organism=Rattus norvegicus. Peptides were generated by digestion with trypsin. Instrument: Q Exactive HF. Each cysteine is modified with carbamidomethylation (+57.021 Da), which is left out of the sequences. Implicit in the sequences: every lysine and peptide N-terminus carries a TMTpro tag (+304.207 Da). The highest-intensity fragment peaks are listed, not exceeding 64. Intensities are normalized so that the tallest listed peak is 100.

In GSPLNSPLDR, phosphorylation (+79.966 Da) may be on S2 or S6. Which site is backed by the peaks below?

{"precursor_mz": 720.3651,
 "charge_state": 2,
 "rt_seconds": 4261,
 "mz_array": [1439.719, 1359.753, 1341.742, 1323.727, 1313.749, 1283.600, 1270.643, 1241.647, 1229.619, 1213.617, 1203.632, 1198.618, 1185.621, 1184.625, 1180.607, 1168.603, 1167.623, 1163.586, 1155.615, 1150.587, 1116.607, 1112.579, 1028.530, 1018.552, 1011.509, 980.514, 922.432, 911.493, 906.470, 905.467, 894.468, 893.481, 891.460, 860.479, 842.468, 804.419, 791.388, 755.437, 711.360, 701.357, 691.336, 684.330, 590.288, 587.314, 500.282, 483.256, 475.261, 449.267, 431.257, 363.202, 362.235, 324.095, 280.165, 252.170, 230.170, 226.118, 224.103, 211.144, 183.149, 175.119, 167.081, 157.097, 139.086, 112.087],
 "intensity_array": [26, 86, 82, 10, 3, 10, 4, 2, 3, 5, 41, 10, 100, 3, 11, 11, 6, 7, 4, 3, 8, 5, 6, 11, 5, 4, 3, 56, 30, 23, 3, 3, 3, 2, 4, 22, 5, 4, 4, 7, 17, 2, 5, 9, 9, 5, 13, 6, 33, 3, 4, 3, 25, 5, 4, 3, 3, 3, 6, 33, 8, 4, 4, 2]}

Modified at S2: GS(ph)PLNSPLDR. y5 at 587.314, y6 at 701.357 and y8 at 911.493 can be matched with the modification on S2, but not with it on S6.

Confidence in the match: secure, 99%
Explained peaks: 175.119 [y1]; 500.282 [y4]; 587.314 [y5]; 701.357 [y6]; 911.493 [y8]; 362.235 [b1]; 1150.587 [b8]; 483.256 [y4-NH3]; 684.330 [y6-NH3]; 893.481 [y8-H2O]; 894.468 [y8-NH3]; 980.514 [y9-H3PO4]; 431.257 [b2-H3PO4]; 755.437 [b5-H3PO4]; 842.468 [b6-H3PO4]; 922.432 [b6-H2O]; 1167.623 [b9-H3PO4]; 711.360 [parent-H2O^2+]; 1439.719 [parent]; 112.087 [imm. R-NH3]